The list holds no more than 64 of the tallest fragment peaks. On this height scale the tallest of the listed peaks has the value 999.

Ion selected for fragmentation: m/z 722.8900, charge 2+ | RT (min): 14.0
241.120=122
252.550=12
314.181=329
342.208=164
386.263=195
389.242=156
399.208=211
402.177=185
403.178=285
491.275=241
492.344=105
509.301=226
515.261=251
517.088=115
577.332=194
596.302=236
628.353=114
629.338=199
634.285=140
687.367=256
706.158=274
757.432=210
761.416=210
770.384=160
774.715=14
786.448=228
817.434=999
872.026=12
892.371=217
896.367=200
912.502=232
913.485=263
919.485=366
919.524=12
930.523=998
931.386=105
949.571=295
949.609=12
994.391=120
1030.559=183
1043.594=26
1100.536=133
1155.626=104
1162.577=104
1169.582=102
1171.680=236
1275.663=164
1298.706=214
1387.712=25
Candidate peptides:
1. C(cam)LQLLGNLGSLEK - 99%
PTMs: carbamidomethylation on C1
Mass error: -7.0 ppm
Intensity explained: 37%
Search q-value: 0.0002
Protein match: Integrator complex subunit 4 (Ints4, Q8CIM8)
Location: 171-183
Protein's organism: Mus musculus
Neutral mass: 1443.765 Da
Residues the ladder does not order: C1-L2, G6-L8, G9-S10, L11-K13
Fragment ions: 389.24 is y3+, 817.43 is y8+, 930.52 is y9+, 1043.59 is y10+, 1171.68 is y11+, 402.18 is b3+, 515.26 is b4+, 628.35 is b5+, 912.50 is b8+, 913.49 is y9-NH3+, 577.33 is y11-H2O++

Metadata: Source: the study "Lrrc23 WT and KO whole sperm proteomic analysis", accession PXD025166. The sample analysed here came from Mus musculus. Experimental condition: material: sperm; genotype: wild type; extract: urea lysate, trypsin digest. Cleaved with trypsin. What were the spectra measured on? timsTOF Pro.